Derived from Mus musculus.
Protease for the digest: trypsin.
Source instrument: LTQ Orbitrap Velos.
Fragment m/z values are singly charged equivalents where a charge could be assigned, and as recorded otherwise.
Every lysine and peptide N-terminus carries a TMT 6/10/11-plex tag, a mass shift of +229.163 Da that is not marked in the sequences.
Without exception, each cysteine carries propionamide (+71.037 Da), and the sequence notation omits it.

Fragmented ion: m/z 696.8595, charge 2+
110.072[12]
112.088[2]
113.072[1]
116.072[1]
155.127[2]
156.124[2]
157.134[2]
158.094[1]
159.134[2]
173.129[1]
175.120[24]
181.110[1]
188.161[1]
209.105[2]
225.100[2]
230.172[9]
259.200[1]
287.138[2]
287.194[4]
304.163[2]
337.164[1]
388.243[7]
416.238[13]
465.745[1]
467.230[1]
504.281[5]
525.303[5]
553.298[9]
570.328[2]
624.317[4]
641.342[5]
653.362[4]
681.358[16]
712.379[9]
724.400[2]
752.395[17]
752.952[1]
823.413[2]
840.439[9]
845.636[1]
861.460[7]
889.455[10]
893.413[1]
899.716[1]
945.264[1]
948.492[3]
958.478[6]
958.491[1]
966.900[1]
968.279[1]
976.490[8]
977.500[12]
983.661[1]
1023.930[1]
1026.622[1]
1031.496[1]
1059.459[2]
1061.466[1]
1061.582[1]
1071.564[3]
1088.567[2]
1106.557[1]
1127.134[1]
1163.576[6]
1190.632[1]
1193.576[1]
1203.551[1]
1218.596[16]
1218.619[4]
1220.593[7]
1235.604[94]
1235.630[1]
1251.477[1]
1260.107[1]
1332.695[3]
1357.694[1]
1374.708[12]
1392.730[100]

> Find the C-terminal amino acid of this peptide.
Arginine (R)

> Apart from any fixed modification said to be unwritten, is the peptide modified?
Yes, it has deamidation on Q2.

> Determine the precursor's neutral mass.
It is 1391.704 Da, since (m/z − 1.00728) × 2 gives that value.

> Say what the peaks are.
y1 +R = 175.12, y2 +E = 304.16, y4 +SL = 504.28, y5 +H = 641.34, y6 +A = 712.38, y7 +Q = 840.44, y8 +H = 977.50, b1 +G = 287.19, b2 +Q(deam) = 416.24, b3 +H = 553.30, b4 +Q = 681.36, b5 +A = 752.40, b6 +H = 889.46, b7 +S = 976.49, b9 +LE = 1218.62, y1-NH3 = 158.09, y2-NH3 = 287.14, y5-NH3 = 624.32, y7-NH3 = 823.41, b7-H2O = 958.48, b8-H2O = 1071.56, a1 = 259.20, a2 = 388.24, a3 = 525.30, a4 = 653.36, a5 = 724.40, a6 = 861.46, a7 = 948.49, precursor = 1392.73, internal-HQA = 337.16, internal-HSLE = 467.23, Imm-H = 110.07, Imm-R-NH3 = 112.09, whole tag = 230.17

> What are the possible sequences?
{"GQ(deam)HQAHSLER": "99%"}